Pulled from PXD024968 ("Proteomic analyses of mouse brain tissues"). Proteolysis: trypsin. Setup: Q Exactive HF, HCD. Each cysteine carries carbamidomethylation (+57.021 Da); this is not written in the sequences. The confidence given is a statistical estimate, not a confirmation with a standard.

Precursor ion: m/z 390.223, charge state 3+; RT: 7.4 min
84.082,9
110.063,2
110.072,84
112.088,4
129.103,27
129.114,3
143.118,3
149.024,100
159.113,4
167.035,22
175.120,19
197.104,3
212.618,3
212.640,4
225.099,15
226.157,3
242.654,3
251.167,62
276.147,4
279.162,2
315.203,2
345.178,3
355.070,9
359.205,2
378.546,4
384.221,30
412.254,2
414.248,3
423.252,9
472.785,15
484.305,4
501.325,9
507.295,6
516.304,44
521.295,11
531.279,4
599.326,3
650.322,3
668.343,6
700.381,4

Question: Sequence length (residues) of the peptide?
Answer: It has 10 residues.

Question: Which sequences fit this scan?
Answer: HSVKTDGLRR 0.99

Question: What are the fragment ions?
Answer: 110.072 immonium H; 251.167 y4^2; 516.304 y9^2; 384.221 prec-H2O^3; 175.120 y1; 225.099 b2; 472.785 y8^2; 84.082 immonium K-NH3; 423.252 y7^2; 501.325 y4; 668.343 b6; 507.295 y9-H2O^2; 112.088 immonium R-NH3; 700.381 y6-NH3; 484.305 y4-NH3; 650.322 b6-H2O; 129.114 immonium R; 414.248 y7-H2O^2; 242.654 y4-NH3^2; 197.104 a2; 599.326 y5-NH3; 345.178 int. KTD; 315.203 int. SVK; 359.205 y6^2

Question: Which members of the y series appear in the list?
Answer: y1, y4, y6, y7, y8 and y9.

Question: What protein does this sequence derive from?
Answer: Titin (Ttn, A2ASS6), residues 13496 to 13505.

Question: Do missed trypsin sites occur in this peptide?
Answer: Yes: after K4 and R9 (2 in all).